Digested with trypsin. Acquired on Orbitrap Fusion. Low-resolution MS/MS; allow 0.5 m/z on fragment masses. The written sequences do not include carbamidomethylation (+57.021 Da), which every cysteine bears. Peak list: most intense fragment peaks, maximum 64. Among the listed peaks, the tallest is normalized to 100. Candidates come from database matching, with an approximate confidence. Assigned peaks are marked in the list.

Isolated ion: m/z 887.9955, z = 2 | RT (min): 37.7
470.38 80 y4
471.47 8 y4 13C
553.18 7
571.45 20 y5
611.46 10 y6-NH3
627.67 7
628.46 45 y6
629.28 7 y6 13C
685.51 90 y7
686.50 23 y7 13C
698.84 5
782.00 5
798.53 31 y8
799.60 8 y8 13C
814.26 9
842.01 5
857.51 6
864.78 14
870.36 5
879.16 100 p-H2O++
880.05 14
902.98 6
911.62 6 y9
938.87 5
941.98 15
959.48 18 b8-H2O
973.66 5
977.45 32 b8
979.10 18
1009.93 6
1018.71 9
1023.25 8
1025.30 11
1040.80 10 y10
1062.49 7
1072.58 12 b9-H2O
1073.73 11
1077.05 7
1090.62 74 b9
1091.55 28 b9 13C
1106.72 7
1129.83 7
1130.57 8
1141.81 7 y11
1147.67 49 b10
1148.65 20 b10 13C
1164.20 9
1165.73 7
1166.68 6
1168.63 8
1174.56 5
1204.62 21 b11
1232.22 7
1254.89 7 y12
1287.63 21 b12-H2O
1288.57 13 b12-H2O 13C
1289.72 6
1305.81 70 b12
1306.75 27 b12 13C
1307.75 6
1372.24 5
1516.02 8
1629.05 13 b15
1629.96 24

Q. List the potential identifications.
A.
  VYEELTELIGGTPLLK, probability 99%